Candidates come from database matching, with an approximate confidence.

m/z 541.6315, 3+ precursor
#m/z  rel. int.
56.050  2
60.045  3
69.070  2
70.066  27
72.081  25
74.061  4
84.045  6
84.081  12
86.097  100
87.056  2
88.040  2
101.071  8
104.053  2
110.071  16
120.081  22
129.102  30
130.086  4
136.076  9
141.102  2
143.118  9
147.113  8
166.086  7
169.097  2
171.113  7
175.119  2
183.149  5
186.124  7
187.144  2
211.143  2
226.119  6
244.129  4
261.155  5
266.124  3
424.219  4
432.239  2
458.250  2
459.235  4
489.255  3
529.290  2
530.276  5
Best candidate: LGITDKPM(ox)ITIYNK
Confidence: fairly high
Mods: oxidation on M8
Formula: C73H123N17O22S
Error: -1.4 ppm
Cleavages seen: 4 of 13
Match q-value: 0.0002
Neutral mass: 1621.873 Da
Order not shown by the fragments: L1-G2, I3-I11
Identified fragments: imm P at 70.066 | y_1++ at 74.061 | imm K-NH3 at 84.081 | imm L/I at 86.097 | imm N at 87.056 | imm D at 88.040 | imm M at 104.053 | y_1-H2O at 129.102 | y_1-NH3 at 130.086 | imm Y at 136.076 | a_2 at 143.118 | y_1 at 147.113 | b_2 at 171.113 | y_2-NH3 at 244.129 | y_2 at 261.155 | y_3 at 424.219 | y_8-H2O++ at 489.255

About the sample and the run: The sample originates from Fructobacillus tropaeoli. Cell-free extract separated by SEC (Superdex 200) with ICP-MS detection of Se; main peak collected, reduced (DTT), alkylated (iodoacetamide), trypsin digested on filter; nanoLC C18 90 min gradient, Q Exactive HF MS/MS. Conditions of this sample: strain: CRL 2034; material: cell-free extract; medium: MRSf; time: 24 h growth; extract: size-exclusion chromatography selenium peak fraction, trypsin digest. Protease: trypsin. These are HCD spectra acquired on Q Exactive HF.